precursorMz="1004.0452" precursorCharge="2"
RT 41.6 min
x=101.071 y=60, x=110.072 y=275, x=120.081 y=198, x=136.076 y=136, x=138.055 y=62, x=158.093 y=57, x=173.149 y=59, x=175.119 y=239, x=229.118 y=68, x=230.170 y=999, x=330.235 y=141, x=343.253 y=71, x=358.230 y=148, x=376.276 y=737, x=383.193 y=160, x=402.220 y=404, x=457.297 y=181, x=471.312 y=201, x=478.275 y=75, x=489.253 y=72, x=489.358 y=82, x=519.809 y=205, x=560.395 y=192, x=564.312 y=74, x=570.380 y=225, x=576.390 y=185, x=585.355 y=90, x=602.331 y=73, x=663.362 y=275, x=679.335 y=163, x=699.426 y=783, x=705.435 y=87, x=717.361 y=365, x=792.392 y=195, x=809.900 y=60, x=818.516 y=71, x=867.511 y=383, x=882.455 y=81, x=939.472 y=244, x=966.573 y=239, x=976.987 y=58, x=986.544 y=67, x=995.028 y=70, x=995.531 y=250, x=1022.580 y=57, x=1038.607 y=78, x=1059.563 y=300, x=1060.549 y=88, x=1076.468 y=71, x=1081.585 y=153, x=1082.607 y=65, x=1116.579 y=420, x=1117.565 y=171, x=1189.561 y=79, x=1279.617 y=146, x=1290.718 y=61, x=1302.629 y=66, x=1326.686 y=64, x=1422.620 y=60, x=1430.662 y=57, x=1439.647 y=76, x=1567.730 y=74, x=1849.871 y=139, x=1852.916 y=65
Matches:
1) [TMT6plex]-GDSIDQC[Carbamidomethyl]ALIQ[Deamidated]SIK[TMT6plex] (99%)
PTMs: a TMT 6/10/11-plex tag on the N-terminus, carbamidomethylation on C7, deamidation on Q11 and a TMT 6/10/11-plex tag on K14 | Monoisotopic mass: 2006.0760 Da | Intensity explained: 33% | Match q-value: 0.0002 | Source protein: Collagen alpha-3(VI) chain (COL6A3, P12111) | Residues whose order the peaks leave open: G1-D2, Q6-A8
Marked peaks: 101.071 [Imm-Q]; 230.170 [cleaved tag]; 376.276 [y1]; 402.220 [b2]; 489.253 [b3]; 489.358 [y2]; 576.390 [y3]; 602.331 [b4]; 705.435 [y4]; 717.361 [b5]; 818.516 [y5]; 995.028 [precursor-H2O++]; 995.531 [precursor-NH3++]; 1076.468 [b8]; 1189.561 [b9]; 1290.718 [y9]

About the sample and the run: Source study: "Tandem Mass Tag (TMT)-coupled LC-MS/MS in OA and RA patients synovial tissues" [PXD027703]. Organism of origin: Homo sapiens. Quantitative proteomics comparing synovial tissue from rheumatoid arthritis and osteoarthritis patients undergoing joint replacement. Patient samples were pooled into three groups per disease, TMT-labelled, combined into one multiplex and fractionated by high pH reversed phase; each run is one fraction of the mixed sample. Conditions of this sample: run type: fraction series; material: synovial tissue; mixed groups: rheumatoid arthritis pools and osteoarthritis pools; extract: high pH reversed-phase peptide fraction. The peptides result from digestion with trypsin. Mass spectrometer: Q Exactive. Fragmentation method: HCD.